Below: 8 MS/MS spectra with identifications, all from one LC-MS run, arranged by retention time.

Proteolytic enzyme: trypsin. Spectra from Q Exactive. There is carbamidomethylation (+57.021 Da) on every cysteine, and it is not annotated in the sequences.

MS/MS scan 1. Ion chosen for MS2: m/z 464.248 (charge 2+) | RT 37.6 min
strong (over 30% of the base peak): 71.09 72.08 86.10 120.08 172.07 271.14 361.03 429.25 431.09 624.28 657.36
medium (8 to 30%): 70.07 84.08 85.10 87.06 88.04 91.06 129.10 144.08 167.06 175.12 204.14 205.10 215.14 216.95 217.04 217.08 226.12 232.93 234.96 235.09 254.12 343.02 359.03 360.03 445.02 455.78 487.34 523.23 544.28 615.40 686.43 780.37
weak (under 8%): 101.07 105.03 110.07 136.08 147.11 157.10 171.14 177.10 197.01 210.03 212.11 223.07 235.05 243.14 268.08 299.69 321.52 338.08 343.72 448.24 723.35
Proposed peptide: NGVLDPQGK
Probability correct: 99%
Molecular formula: C39H66N12O14; Calculated mass: 926.4821 Da; Residues whose order the peaks leave open: N1-G2, P6-Q7
Assigned peaks: 70.07 imm P | 72.08 imm V | 84.08 imm K-NH3 | 86.10 imm L/I | 87.06 a1 | 88.04 imm D | 101.07 imm Q | 129.10 y1-H2O | 144.08 a2 | 147.11 y1 | 172.07 b2 | 204.14 y2 | 254.12 b3-NH3 | 271.14 b3 | 429.25 y4 | 544.28 y5 | 657.36 y6
Probably co-isolated: FGVTSTCR (2+, m/z 464.22): 175.12 y1 | 205.10 b2 | 523.23 y4 | 624.28 y5 | 723.35 y6 | 780.37 y7

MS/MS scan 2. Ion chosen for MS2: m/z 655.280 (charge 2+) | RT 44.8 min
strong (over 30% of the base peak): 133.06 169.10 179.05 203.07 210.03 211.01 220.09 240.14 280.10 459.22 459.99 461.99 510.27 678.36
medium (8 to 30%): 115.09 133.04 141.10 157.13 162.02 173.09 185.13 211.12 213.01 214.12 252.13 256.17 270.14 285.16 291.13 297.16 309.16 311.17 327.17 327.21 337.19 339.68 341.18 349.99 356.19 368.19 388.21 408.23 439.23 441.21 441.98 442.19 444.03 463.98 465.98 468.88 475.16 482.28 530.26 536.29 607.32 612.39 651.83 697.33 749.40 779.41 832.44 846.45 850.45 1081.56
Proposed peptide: IAAAAACQADSTC
Probability correct: 90%
Molecular formula: C50H84N16O21S2; Calculated mass: 1308.5438 Da; Residues whose order the peaks leave open: I1-A2, A5-S11
Assigned peaks: 133.04 imm C(cam) | 157.13 a2 | 179.05 y1 | 185.13 b2 | 256.17 b3 | 280.10 y2 | 327.21 b4

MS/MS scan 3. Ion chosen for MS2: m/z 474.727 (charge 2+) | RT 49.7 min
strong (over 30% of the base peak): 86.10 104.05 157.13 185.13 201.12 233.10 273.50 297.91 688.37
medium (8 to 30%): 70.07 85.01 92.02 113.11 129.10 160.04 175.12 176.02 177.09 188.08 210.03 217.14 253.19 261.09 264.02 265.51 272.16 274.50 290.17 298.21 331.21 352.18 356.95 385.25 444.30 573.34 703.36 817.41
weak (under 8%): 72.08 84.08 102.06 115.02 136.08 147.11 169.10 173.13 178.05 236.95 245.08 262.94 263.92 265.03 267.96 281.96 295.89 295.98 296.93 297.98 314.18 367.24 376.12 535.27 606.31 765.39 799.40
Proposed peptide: MEDEIGVR
Probability correct: 99%
Molecular formula: C38H65N11O15S; Calculated mass: 947.4382 Da; Residues whose order the peaks leave open: G6-V7
Assigned peaks: 72.08 imm V | 86.10 imm L/I | 102.06 imm E | 104.05 imm M | 175.12 y1 | 233.10 a2 | 261.09 b2 | 314.18 y3-NH3 | 331.21 y3 | 376.12 b3 | 444.30 y4 | 573.34 y5 | 688.37 y6 | 799.40 y7-H2O | 817.41 y7

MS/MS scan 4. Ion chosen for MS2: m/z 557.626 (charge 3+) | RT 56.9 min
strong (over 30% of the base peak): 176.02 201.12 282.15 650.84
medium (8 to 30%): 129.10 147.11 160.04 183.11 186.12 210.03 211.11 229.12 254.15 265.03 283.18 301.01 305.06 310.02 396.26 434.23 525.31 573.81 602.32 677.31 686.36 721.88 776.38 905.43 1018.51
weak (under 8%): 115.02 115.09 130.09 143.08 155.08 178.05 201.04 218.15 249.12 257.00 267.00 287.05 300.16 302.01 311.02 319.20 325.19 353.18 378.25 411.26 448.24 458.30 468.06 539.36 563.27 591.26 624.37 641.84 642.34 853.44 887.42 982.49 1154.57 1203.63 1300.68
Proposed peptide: EVAAPGKLEVNDETAK
Probability correct: 99%
Molecular formula: C71H119N19O27; Calculated mass: 1669.8523 Da; Residues whose order the peaks leave open: E1-V2
Assigned peaks: 115.09 internal AA-CO | 129.10 y1-H2O | 130.09 y1-NH3 | 143.08 internal AA | 147.11 y1 | 155.08 internal PG | 186.12 internal GK | 201.12 a2 | 211.11 b2-H2O | 218.15 y2 | 229.12 b2 | 282.15 b3-H2O | 283.18 internal PGK | 300.16 b3 | 319.20 y3 | 353.18 b4-H2O | 396.26 internal PGKL | 448.24 y4 | 525.31 internal PGKLE | 563.27 y5 | 573.81 y10++ | 602.32 y11++ | 624.37 internal PGKLEV | 641.84 y12-H2O++ | 642.34 y12-NH3++ | 650.84 y12++ | 677.31 y6 | 686.36 y13++ | 721.88 y14++ | 776.38 y7 | 887.42 y8-H2O | 905.43 y8 | 1018.51 y9 | 1203.63 y11 | 1300.68 y12

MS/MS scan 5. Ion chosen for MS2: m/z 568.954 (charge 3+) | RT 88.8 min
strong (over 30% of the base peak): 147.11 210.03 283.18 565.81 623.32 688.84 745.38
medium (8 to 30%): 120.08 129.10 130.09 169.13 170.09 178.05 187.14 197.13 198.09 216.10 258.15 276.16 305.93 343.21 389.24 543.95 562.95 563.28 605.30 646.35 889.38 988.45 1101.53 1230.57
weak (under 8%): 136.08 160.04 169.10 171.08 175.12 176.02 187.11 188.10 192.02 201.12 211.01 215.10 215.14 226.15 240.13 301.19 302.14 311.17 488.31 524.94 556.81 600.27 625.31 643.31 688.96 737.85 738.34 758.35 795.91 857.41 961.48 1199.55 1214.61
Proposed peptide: GGTLMDERDIEVIEK
Probability correct: 99%
Molecular formula: C71H121N19O27S; Calculated mass: 1703.8400 Da; Residues whose order the peaks leave open: E7-E11
Assigned peaks: 129.10 y1-H2O | 130.09 y1-NH3 | 147.11 y1 | 187.14 internal TL-CO | 188.10 a3 | 197.13 internal TL-H2O | 198.09 b3-H2O | 215.14 internal TL | 216.10 b3 | 258.15 y2-H2O | 276.16 y2 | 311.17 b4-H2O | 389.24 y3 | 488.31 y4 | 556.81 y9-H2O++ | 562.95 precursor-H2O+++ | 563.28 precursor-NH3+++ | 565.81 y9++ | 600.27 b11-H2O++ | 623.32 y10++ | 688.84 y11++ | 745.38 y12++ | 795.91 y13++ | 1199.55 b11-H2O

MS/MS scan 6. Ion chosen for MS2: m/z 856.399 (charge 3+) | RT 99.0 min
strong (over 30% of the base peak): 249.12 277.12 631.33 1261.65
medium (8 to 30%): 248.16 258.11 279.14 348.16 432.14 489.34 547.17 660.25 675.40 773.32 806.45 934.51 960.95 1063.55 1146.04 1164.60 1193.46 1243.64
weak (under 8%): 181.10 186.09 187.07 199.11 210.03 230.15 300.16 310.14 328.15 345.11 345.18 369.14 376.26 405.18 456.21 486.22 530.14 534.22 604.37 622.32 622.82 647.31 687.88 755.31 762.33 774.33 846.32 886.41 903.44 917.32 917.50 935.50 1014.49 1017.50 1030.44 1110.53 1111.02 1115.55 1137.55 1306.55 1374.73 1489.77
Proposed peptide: FEAGELDSNDDIPTEQMADLKTK
Probability correct: 99%
Molecular formula: C108H171N27O43S; Calculated mass: 2566.1745 Da; Residues whose order the peaks leave open: F1-E2, S8-D10, T22-K23
Assigned peaks: 181.10 internal PT-H2O | 187.07 internal GE | 199.11 internal PT | 230.15 y2-H2O | 248.16 y2 | 249.12 a2 | 258.11 internal EQ | 277.12 b2 | 300.16 internal GEL | 310.14 internal PTE-H2O | 328.15 internal PTE | 345.11 internal NDD | 348.16 b3 | 376.26 y3 | 405.18 b4 | 432.14 internal DSND | 456.21 internal PTEQ | 489.34 y4 | 534.22 b5 | 604.37 y5 | 622.32 y11-H2O++ | 622.82 y11-H2O++ isotope | 631.33 y11++ | 647.31 b6 | 675.40 y6 | 687.88 y12++ | 762.33 b7 | 806.45 y7 | 903.44 y16++ | 934.51 y8 | 960.95 y17++ | 1017.50 y18++ | 1063.55 y9 | 1110.53 y20++ | 1146.04 y21++ | 1164.60 y10 | 1193.46 b11 | 1243.64 y11-H2O | 1261.65 y11 | 1306.55 b12 | 1374.73 y12 | 1489.77 y13

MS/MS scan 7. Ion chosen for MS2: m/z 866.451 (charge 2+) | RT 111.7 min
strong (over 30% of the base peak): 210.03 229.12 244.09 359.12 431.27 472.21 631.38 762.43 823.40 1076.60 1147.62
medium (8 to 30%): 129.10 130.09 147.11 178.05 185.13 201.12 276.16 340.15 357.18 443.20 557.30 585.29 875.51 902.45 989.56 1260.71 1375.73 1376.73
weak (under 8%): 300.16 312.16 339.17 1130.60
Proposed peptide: LDQDIASNLMSINAVK
Probability correct: 99%
Molecular formula: C73H126N20O26S; Calculated mass: 1730.8873 Da; Residues whose order the peaks leave open: L1-D2, S11-I12, N13-V15
Assigned peaks: 129.10 y1-H2O | 130.09 y1-NH3 | 147.11 y1 | 185.13 internal IA | 201.12 a2 | 229.12 b2 | 244.09 internal DQ | 300.16 internal DIA | 339.17 b3-H2O | 340.15 b3-NH3 | 357.18 b3 | 359.12 internal DQD | 431.27 y4 | 472.21 b4 | 557.30 a5 | 585.29 b5 | 631.38 y6 | 762.43 y7 | 875.51 y8 | 989.56 y9 | 1076.60 y10 | 1130.60 y11-NH3 | 1147.62 y11 | 1260.71 y12 | 1375.73 y13 | 1376.73 y13 isotope

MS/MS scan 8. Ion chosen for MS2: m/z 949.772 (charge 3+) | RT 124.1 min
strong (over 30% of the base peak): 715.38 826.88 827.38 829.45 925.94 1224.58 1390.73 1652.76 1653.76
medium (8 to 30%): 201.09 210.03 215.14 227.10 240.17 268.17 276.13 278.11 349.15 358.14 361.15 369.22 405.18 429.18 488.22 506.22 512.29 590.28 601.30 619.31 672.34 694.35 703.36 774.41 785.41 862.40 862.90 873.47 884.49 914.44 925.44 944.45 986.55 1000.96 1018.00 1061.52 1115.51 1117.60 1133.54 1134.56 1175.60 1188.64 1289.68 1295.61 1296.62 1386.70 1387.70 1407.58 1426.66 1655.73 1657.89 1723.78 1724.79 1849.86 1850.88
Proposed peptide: AGFETLVEGGYAPEMAYFECLHEVK
Probability correct: 99%
Molecular formula: C129H187N29O40S2; Calculated mass: 2846.2932 Da; Residues whose order the peaks leave open: A1-F3, V7-E8, G9-Y11, P13-E14, C20-L21, H22-K25
Assigned peaks: 276.13 b3 | 278.11 internal GGY | 349.15 internal GGYA | 358.14 internal PEM | 405.18 b4 | 429.18 internal APEM | 488.22 b5-H2O | 506.22 b5 | 512.29 y4 | 601.30 b6-H2O | 619.31 b6 | 785.41 y6 | 826.88 y13++ | 827.38 y13++ isotope | 862.40 y14++ | 862.90 y14++ isotope | 914.44 y7 | 1000.96 y17++ | 1061.52 y8 | 1224.58 y9 | 1295.61 y10 | 1296.62 y10 isotope | 1426.66 y11 | 1652.76 y13 | 1653.76 y13 isotope | 1723.78 y14 | 1724.79 y14 isotope